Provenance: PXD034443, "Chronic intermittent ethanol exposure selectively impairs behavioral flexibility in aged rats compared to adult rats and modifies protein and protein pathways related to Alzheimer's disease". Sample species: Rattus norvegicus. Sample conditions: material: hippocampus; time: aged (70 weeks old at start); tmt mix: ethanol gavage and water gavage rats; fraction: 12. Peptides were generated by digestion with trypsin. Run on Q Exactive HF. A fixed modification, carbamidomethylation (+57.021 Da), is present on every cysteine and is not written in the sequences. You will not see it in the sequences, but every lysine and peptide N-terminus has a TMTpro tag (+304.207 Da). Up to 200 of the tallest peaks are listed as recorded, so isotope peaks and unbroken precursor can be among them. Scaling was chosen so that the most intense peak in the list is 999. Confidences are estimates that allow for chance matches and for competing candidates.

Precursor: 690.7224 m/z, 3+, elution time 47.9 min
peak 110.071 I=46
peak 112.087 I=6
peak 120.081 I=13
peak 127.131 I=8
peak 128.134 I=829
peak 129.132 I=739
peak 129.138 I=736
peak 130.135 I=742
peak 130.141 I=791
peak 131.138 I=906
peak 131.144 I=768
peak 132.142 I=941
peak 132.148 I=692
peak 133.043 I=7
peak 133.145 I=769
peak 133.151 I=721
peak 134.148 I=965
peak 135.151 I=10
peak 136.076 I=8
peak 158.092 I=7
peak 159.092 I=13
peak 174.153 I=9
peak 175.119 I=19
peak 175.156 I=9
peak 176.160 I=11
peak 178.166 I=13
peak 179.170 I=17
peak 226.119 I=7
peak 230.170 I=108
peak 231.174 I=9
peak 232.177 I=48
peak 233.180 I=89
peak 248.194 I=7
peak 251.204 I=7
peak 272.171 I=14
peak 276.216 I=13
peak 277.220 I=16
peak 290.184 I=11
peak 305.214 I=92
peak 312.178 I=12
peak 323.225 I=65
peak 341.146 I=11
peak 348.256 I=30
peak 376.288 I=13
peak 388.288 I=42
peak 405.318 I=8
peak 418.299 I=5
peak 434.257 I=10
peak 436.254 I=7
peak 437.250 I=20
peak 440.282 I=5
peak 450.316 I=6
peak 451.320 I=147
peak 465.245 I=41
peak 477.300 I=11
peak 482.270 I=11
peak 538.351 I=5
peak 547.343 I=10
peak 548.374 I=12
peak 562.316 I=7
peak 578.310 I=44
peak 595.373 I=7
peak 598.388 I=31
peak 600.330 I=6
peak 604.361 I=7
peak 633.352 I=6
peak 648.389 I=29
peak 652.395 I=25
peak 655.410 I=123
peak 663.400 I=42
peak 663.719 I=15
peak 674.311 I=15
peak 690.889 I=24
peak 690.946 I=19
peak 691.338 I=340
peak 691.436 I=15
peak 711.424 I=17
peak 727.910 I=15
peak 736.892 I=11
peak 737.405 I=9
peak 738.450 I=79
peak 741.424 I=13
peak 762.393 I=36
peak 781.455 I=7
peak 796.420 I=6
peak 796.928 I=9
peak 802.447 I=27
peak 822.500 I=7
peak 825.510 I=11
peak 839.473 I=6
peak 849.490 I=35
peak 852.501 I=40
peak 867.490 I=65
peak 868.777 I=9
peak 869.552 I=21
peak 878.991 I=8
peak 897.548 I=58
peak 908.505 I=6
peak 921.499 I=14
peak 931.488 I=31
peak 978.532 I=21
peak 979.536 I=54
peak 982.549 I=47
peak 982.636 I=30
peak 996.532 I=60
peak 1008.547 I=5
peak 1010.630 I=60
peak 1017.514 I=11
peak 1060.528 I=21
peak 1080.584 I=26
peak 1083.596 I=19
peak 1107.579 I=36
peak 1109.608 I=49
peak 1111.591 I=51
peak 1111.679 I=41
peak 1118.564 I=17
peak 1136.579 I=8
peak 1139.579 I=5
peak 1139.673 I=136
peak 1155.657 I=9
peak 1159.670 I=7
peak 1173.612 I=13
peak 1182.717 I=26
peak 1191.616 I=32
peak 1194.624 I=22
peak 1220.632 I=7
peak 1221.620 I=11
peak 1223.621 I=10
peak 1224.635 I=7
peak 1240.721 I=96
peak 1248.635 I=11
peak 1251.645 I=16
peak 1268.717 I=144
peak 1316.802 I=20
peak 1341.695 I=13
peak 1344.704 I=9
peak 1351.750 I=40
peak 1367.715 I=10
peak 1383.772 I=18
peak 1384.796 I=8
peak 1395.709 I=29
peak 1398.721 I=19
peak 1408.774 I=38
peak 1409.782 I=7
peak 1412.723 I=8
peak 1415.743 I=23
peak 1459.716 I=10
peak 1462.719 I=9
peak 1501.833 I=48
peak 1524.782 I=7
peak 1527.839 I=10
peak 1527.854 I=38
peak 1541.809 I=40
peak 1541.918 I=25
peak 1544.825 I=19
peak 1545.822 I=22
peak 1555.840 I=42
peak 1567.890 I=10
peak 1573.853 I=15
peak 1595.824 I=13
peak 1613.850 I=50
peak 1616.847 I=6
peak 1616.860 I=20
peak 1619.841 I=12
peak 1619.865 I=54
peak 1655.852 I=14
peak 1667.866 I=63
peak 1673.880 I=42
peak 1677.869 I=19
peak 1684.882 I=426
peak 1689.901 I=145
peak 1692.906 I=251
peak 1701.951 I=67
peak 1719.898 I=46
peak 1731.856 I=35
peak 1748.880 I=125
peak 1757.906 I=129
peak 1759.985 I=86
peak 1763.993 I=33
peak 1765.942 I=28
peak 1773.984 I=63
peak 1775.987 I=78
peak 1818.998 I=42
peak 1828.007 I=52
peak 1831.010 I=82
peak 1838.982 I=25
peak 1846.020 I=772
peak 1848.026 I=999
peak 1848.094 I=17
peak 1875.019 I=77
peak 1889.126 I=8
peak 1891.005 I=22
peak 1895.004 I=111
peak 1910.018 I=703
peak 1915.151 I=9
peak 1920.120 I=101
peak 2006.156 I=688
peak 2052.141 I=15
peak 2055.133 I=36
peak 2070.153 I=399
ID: CKLEEM(+15.99)GFK
Est. probability: 90%
Other possibilities: n/a
Modifications: oxidation on M6; Formula: C73[13C]21H155N15[15N]6O25S2; Calculated mass: 2069.1471 Da; Intensity explained: 59%; Cleavages seen: 8 of 8; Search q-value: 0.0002; Residues the ladder does not order: none
Fragment assignments: 120.081 -> F immonium; 127.131 -> reporter; 128.134 -> reporter; 129.132 -> reporter; 129.138 -> reporter; 130.135 -> reporter; 130.141 -> reporter; 131.138 -> reporter; 131.144 -> reporter; 132.142 -> reporter; 132.148 -> reporter; 133.043 -> C(cam) immonium; 133.145 -> reporter; 133.151 -> reporter; 134.148 -> reporter; 135.151 -> reporter; 305.214 -> intact tag; 437.250 -> a1; 451.320 -> y1; 465.245 -> b1; 578.310 -> y7-H2O++; 598.388 -> y2; 655.410 -> y3; 736.892 -> b7++; 738.450 -> y4-CH4SO; 802.447 -> y4; 867.490 -> y5-CH4SO; 869.552 -> a2; 897.548 -> b2; 931.488 -> y5; 982.636 -> a3; 996.532 -> y6-CH4SO; 1010.630 -> b3; 1060.528 -> y6; 1111.679 -> a4; 1139.673 -> b4; 1173.612 -> y7; 1240.721 -> a5; 1268.717 -> b5; 1351.750 -> b6-CH4SO; 1398.721 -> b6-NH3; 1408.774 -> b7-CH4SO; 1409.782 -> b7-CH4SO iso1; 1415.743 -> b6; 1541.918 -> y8-CH4SO; 1555.840 -> b8-CH4SO; 1619.841 -> b8; 2070.153 -> precursor
Probable co-eluting peptide: AGEAEPQDEWGGSK (3+), giving 538.351 -> y2; 562.316 -> b3; 595.373 -> y3; 633.352 -> b4; 652.395 -> y4; 762.393 -> b5